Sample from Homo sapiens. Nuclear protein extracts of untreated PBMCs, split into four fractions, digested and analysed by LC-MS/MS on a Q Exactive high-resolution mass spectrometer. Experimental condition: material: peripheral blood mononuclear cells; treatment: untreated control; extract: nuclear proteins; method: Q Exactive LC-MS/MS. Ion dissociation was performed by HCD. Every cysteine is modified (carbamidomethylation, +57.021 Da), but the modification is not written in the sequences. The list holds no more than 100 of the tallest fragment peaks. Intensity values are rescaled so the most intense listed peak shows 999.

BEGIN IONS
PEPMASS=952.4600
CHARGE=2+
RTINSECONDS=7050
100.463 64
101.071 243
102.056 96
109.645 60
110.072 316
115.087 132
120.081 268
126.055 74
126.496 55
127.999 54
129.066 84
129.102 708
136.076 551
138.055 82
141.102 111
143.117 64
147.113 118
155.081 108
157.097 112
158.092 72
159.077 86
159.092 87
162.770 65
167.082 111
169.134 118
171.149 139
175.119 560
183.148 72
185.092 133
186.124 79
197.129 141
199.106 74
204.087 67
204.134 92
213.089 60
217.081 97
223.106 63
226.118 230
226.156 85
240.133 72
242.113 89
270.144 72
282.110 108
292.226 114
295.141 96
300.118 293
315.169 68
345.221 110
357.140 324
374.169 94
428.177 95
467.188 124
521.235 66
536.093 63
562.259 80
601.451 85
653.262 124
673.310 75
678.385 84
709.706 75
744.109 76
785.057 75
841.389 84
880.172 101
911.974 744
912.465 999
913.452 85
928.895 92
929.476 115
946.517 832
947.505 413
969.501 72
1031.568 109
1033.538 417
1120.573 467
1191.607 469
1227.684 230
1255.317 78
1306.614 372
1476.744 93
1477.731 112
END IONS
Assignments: 175.119 -> y1 +R; 345.221 -> y3 +GL; 678.385 -> y6 +SFV; 946.517 -> y9 +PGN; 1033.538 -> y10 +S; 1120.573 -> y11 +S; 1191.607 -> y12 +A; 1306.614 -> y13 +D; 1476.744 -> y15 +GL; 129.066 -> b2 +AG; 226.118 -> b3 +P; 428.177 -> b5 +SD; 158.092 -> y1-NH3; 929.476 -> y9-NH3; 295.141 -> b4-H2O; 467.188 -> b6-H2O; 101.071 -> a2; 242.113 -> int(GPS); 282.110 -> int(PSD-H2O); 300.118 -> int(PSD); 357.140 -> int(GPSD); 120.081 -> imm(F)
Best hit: AGPSDGLDASSPGNSFVGLR
Chance of being right: 0.99
Mods: none; Monoisotopic mass: 1902.9072 Da; Precursor error: -0.9 ppm; Cleavages seen: 11 of 19